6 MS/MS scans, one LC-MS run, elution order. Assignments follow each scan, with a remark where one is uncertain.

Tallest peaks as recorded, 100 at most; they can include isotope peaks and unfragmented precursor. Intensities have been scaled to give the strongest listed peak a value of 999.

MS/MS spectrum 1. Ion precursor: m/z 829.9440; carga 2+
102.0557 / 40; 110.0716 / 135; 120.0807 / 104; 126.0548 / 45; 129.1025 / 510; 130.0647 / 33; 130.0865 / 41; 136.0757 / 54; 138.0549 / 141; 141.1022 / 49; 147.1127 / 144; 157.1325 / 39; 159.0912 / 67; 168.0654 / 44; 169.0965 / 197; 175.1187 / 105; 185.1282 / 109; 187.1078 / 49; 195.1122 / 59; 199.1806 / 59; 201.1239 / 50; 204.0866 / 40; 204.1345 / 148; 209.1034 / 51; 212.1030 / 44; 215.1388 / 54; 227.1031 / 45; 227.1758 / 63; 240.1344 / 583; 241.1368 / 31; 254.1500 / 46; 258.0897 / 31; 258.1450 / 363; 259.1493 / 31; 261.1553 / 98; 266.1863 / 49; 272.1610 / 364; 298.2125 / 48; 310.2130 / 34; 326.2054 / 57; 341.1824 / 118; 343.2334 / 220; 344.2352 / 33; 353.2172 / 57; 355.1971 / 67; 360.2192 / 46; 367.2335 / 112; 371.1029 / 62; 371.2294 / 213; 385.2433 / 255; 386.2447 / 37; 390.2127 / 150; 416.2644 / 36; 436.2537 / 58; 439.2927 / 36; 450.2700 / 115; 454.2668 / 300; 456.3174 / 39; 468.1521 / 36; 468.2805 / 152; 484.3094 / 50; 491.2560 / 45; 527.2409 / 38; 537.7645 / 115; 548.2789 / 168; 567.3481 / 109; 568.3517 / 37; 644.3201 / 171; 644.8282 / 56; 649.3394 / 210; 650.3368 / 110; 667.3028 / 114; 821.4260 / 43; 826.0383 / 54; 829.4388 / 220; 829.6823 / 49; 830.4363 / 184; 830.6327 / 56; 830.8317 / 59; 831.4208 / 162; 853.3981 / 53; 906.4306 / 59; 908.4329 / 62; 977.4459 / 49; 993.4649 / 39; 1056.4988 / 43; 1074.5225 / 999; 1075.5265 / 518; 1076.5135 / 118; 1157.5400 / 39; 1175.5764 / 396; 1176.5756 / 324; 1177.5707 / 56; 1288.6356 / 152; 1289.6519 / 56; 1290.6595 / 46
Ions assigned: nothing assigned
Ranked matches: unknown

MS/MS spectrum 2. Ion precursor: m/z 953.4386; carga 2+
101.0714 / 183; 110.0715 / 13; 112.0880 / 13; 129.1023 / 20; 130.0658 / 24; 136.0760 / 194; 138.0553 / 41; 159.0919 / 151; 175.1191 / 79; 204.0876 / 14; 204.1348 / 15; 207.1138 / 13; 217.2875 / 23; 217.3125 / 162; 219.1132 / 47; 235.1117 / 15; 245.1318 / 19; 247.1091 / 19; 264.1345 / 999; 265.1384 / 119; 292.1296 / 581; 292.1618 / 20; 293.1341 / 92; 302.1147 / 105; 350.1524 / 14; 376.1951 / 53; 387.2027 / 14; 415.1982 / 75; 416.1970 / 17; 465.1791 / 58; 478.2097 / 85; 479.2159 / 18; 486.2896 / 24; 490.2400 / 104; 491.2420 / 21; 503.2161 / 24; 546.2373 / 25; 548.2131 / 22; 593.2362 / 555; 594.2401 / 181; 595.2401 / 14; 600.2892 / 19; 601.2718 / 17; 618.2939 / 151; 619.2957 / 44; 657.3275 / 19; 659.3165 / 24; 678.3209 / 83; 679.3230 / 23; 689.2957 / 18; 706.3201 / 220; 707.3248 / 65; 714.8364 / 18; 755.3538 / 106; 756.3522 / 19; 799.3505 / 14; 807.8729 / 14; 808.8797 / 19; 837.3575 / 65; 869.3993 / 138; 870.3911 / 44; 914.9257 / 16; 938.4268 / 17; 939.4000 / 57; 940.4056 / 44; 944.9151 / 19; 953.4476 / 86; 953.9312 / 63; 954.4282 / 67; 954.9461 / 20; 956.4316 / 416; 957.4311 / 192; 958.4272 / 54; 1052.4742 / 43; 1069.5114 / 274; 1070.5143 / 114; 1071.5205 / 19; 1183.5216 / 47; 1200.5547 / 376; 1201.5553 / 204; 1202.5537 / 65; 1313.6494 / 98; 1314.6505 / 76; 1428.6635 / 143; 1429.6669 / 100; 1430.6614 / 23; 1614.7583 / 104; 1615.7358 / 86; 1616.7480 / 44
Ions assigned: a1 = 101.0714, imm. H = 110.0715, imm. R-NH3 = 112.0880, imm. Y = 136.0760, imm. W = 159.0919, y1 = 175.1191, int. IM = 245.1318, a2 = 264.1345, a2 M+1 = 265.1384, b2 = 292.1296, b2 M+1 = 293.1341, int. WD = 302.1147, int. YW = 350.1524, y3 = 376.1951, int. WDI = 415.1982, int. YWD = 465.1791, b3 = 478.2097, b3 M+1 = 479.2159, y4 = 490.2400, y4 M+1 = 491.2420, int. WDIM = 546.2373, b4 = 593.2362, b4 M+1 = 594.2401, b4 M+2 = 595.2401, y5-H2O = 600.2892, y5-NH3 = 601.2718, y5 = 618.2939, y5 M+1 = 619.2957, y11++ = 657.3275, a5 = 678.3209, a5 M+1 = 679.3230, b5 = 706.3201, b5 M+1 = 707.3248, y12++ = 714.8364, y6 = 755.3538, y6 M+1 = 756.3522, y13++ = 807.8729, b6 = 837.3575, y7 = 869.3993, y8-H2O = 938.4268, y8-NH3 = 939.4000, y8-NH3 M+1 = 940.4056, precursor-NH3++ = 944.9151, y8 = 956.4316, y8 M+1 = 957.4311, y8 M+2 = 958.4272, y9 = 1069.5114, y9 M+1 = 1070.5143, y9 M+2 = 1071.5205, y10-NH3 = 1183.5216, y10 = 1200.5547, y10 M+1 = 1201.5553, y10 M+2 = 1202.5537, y11 = 1313.6494, y11 M+1 = 1314.6505, y12 = 1428.6635, y12 M+1 = 1429.6669, y12 M+2 = 1430.6614, y13 = 1614.7583
Ranked matches:
- (cam)-AYWDIMISNHQNSNR, probability 0.70

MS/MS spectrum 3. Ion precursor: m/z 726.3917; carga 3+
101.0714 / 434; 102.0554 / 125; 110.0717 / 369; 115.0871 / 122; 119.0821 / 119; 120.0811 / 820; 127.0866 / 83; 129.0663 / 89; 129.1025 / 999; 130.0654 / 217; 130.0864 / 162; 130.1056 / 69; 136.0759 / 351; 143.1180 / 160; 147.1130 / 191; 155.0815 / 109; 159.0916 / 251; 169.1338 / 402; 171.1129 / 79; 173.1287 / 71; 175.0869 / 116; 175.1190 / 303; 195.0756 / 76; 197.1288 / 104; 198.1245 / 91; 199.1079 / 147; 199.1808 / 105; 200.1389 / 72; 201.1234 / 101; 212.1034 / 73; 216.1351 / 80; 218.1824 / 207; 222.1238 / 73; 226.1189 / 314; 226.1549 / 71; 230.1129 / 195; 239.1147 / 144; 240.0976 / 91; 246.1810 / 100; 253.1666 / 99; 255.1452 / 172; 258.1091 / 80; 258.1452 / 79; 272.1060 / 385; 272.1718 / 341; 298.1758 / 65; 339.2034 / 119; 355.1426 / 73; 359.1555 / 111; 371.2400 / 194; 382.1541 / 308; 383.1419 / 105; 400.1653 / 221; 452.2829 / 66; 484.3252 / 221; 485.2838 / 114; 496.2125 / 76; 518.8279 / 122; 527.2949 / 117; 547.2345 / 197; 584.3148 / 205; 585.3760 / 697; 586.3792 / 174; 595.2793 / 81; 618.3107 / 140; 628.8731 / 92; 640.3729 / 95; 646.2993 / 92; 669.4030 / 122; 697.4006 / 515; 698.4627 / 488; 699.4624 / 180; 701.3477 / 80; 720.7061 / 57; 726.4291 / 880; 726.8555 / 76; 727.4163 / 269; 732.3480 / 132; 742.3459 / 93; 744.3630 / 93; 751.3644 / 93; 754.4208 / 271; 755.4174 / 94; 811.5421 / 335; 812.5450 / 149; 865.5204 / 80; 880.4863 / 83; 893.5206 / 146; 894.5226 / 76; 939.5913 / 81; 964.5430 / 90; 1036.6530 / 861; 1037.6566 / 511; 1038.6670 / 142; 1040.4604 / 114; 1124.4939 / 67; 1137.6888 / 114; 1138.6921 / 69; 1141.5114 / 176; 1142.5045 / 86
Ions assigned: imm. Q = 101.0714, imm. E = 102.0554, imm. H = 110.0717, imm. F = 120.0811, int. VP-CO = 169.1338, int. TP-CO = 171.1129, y1 = 175.1190, int. VP = 197.1288, int. PQ-CO = 198.1245, int. TP = 199.1079, int. PQ = 226.1189, int. EQ-CO = 230.1129, int. HT = 239.1147, int. EQ-H2O = 240.0976, y2-NH3 = 255.1452, int. EQ = 258.1091, b2 = 272.1060, y2 = 272.1718, int. PQL = 339.2034, y3 = 371.2400, b3-H2O = 382.1541, b3-NH3 = 383.1419, b3 = 400.1653, y4 = 484.3252, int. EQHT = 496.2125, y9++ = 518.8279, b4 = 547.2345, y5 = 585.3760, y5 M+1 = 586.3792, a5 = 618.3107, y11-H2O++ = 628.8731, b5 = 646.2993, y6 = 698.4627, y6 M+1 = 699.4624, precursor-NH3+++ = 720.7061, y7 = 811.5421, y7 M+1 = 812.5450, y15-H2O++ = 880.4863, y8 = 939.5913, y9 = 1036.6530, y9 M+1 = 1037.6566, y9 M+2 = 1038.6670, b8 = 1040.4604, b9-NH3 = 1124.4939, y10 = 1137.6888, y10 M+1 = 1138.6921, b9 = 1141.5114
Ranked matches:
- C(pyrocam)KQFVEQHTPQLLTLVPR, probability 0.75

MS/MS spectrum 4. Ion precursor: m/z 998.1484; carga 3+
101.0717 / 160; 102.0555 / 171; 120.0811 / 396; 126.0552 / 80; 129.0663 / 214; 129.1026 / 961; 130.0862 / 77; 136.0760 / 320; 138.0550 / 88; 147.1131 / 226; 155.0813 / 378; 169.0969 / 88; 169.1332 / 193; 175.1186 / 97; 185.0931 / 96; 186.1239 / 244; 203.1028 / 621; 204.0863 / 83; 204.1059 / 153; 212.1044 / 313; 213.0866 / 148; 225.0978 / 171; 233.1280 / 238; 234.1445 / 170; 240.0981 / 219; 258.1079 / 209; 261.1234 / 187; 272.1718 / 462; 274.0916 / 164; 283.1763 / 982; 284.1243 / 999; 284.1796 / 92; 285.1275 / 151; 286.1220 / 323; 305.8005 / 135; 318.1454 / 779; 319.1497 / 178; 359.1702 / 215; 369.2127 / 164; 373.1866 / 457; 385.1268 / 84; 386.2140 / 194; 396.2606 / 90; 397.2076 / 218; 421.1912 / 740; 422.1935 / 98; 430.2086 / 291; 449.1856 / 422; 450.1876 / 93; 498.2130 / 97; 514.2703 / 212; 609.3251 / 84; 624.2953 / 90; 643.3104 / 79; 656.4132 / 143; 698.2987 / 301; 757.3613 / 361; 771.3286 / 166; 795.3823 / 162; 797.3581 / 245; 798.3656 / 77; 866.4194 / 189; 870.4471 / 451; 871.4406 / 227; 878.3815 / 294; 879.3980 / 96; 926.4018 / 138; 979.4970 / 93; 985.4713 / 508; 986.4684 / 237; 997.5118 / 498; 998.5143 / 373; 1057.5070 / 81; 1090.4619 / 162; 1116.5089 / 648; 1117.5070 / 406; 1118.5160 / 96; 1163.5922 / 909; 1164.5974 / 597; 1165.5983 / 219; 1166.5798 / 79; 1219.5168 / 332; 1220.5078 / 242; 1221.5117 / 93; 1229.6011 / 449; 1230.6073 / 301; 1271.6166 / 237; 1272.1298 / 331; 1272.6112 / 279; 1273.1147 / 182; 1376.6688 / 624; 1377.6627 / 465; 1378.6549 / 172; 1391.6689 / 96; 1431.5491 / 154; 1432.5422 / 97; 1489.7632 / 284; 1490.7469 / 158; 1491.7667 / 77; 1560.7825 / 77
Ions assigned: imm. Q = 101.0717, imm. E = 102.0555, imm. F = 120.0811, imm. Y = 136.0760, y1 = 175.1186, a2 = 233.1280, b2 = 261.1234, y2 = 272.1718, int. PGK = 283.1763, int. APD = 284.1243, int. PGK M+1 = 284.1796, int. APD M+1 = 285.1275, int. PGM = 286.1220, b3 = 318.1454, b3 M+1 = 319.1497, int. PNF = 359.1702, y3 = 386.2140, int. PGKI = 396.2606, a4 = 421.1912, a4 M+1 = 422.1935, int. PNFA = 430.2086, b4 = 449.1856, b4 M+1 = 450.1876, y4 = 514.2703, int. PDEPGK = 624.2953, y5 = 643.3104, int. PGKIFL = 656.4132, y6 = 757.3613, y7 = 870.4471, b8 = 878.3815, y8 = 985.4713, y8 M+1 = 986.4684, b10 = 1090.4619, y9 = 1116.5089, y9 M+1 = 1117.5070, y9 M+2 = 1118.5160, b11 = 1219.5168, y10 = 1229.6011, y10 M+1 = 1230.6073, y22++ = 1271.6166, y11 = 1376.6688, y11 M+1 = 1377.6627, y11 M+2 = 1378.6549, y12 = 1489.7632
Ranked matches:
- YPGMPNFAPDEPGKIFLMDLNEQNPR as its M+2 isotope, probability 0.99
Modified residues: none
Monoisotopic mass: 2989.4102 Da
Cleavages seen: 18 of 25
Taxon: Homo sapiens

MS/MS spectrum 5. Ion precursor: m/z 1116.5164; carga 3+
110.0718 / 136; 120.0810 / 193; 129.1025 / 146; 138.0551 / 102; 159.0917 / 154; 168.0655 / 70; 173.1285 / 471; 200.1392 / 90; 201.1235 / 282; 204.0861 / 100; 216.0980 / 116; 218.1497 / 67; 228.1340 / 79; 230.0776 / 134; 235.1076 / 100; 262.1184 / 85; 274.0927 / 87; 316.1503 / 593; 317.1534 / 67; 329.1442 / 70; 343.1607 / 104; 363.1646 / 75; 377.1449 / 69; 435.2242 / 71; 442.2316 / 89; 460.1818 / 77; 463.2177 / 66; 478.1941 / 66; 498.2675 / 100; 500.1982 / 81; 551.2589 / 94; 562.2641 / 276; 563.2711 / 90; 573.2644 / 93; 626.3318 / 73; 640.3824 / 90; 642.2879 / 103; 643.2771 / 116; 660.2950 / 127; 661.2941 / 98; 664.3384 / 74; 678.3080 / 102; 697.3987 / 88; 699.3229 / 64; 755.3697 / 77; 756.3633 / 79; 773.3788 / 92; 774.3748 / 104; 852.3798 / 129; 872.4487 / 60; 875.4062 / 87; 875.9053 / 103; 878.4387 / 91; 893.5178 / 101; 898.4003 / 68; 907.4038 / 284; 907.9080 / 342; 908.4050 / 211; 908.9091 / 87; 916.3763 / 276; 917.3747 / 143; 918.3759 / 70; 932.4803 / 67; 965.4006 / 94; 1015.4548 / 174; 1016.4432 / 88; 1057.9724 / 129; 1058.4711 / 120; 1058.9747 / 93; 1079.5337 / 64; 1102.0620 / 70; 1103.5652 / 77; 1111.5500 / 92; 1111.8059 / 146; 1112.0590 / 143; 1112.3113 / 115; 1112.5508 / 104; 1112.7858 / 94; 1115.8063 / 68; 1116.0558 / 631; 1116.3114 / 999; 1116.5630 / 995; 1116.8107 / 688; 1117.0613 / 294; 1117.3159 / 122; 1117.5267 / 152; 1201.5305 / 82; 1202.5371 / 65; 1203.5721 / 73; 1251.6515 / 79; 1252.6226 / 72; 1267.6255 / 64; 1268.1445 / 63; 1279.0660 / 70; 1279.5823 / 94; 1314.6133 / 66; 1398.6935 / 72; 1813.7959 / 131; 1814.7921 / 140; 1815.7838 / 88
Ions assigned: imm. H = 110.0718, imm. F = 120.0810, y1-H2O = 129.1025, imm. W = 159.0917, a2 = 173.1285, int. NI-CO = 200.1392, b2 = 201.1235, int. NT = 216.0980, int. NI = 228.1340, int. DN = 230.0776, int. FN = 262.1184, b3 = 316.1503, b3 M+1 = 317.1534, int. VDN = 329.1442, int. DNI = 343.1607, int. FNT = 363.1646, int. DFN = 377.1449, a4 = 435.2242, int. LVDN = 442.2316, b4 = 463.2177, int. DFNT = 478.1941, y5-CH4SO = 498.2675, int. PETGD = 500.1982, y5 = 562.2641, y5 M+1 = 563.2711, b6-H2O = 660.2950, b6-H2O M+1 = 661.2941, b6 = 678.3080, y6 = 699.3229, b7-H2O = 773.3788, b7-NH3 = 774.3748, y8-CH4SO = 852.3798, b8-H2O = 872.4487, y16-CH4SO++ = 875.4062, y16-CH4SO++ M+1 = 875.9053, y16-H2O++ = 898.4003, y16++ = 907.4038, y16++ M+1 = 907.9080, y16++ M+2 = 908.4050, y16++ M+3 = 908.9091, y8 = 916.3763, y8 M+1 = 917.3747, y8 M+2 = 918.3759, y9 = 1015.4548, y19++ = 1057.9724, y19++ M+1 = 1058.4711, y19++ M+2 = 1058.9747, y10 = 1201.5305, y10 M+1 = 1202.5371, y11 = 1314.6133, y16 = 1813.7959, y16 M+1 = 1814.7921, y16 M+2 = 1815.7838
Ranked matches:
- SLDFNTLVDNISVDPETGDLWVGC(cam)HPNGM(ox)K as its M+1 isotope, probability 0.45
- SLDFNTLVDN(deam)ISVDPETGDLWVGC(cam)HPNGM(ox)K, probability 0.40
Either deamidation, or the instrument picked a heavier isotope.
Taxon: Homo sapiens

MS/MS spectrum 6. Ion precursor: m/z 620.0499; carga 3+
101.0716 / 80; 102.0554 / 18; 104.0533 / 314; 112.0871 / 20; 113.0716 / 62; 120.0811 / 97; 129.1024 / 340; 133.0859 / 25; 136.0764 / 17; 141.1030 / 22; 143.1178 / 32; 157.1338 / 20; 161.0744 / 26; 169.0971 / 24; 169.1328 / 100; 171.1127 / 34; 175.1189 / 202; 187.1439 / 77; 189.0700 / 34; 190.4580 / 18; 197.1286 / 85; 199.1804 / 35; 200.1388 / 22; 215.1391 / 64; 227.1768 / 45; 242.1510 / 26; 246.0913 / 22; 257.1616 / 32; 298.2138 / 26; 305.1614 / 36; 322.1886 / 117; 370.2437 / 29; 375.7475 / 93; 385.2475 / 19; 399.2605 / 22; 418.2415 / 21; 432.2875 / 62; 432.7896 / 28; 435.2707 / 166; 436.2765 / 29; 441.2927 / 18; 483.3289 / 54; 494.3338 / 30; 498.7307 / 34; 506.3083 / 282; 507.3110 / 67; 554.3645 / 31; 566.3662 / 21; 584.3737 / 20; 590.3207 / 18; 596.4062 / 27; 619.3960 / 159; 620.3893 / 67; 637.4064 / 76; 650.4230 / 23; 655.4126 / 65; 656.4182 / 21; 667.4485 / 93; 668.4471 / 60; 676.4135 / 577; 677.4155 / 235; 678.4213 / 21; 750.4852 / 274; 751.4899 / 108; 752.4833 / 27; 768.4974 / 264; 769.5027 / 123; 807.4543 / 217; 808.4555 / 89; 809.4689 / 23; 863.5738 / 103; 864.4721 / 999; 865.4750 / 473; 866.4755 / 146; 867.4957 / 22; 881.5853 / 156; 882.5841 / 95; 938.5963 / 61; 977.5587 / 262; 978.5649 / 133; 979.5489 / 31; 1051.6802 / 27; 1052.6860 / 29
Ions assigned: a1 = 101.0716, imm. M = 104.0533, imm. R-NH3 = 112.0871, b2-H2O++ = 120.0811, int. LG-CO = 143.1178, int. GM-CO = 161.0744, int. LG = 171.1127, y1 = 175.1189, int. LT-CO = 187.1439, int. GM = 189.0700, int. LT-H2O = 197.1286, int. LI-CO = 199.1804, int. LT = 215.1391, int. LI = 227.1768, int. GLA = 242.1510, int. GMG = 246.0913, b2 = 257.1616, int. LIA = 298.2138, y2-NH3 = 305.1614, y2 = 322.1886, b3 = 370.2437, b7-H2O++ = 375.7475, int. TLLG = 385.2475, int. IALT = 399.2605, y3-NH3 = 418.2415, b8-H2O++ = 432.2875, b8-H2O++ M+1 = 432.7896, y3 = 435.2707, y3 M+1 = 436.2765, b8++ = 441.2927, b4 = 483.3289, y4 = 506.3083, y4 M+1 = 507.3110, b5 = 554.3645, b6-NH3 = 650.4230, b6 = 667.4485, b6 M+1 = 668.4471, y6 = 676.4135, y6 M+1 = 677.4155, y6 M+2 = 678.4213, b7-H2O = 750.4852, b7-H2O M+1 = 751.4899, b7 = 768.4974, b7 M+1 = 769.5027, y7 = 807.4543, y7 M+1 = 808.4555, b8-H2O = 863.5738, y8 = 864.4721, y8 M+1 = 865.4750, y8 M+2 = 866.4755, b8 = 881.5853, b8 M+1 = 882.5841, y9 = 977.5587, y9 M+1 = 978.5649, b10 = 1051.6802, b10 M+1 = 1052.6860
Ranked matches:
- (cam)-AKLIALTLLGMGLALFR, probability 0.45
- AK(cam)LIALTLLGMGLALFR, probability 0.25
Positional isomers that this scan does not fully resolve.

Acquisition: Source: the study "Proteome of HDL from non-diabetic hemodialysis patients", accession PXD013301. The biological source of the sample is Homo sapiens. Conditions of this sample: material: HDL from plasma; clinical group: hemodialysis, non-diabetic. Protease: trypsin. Instrument = Q Exactive.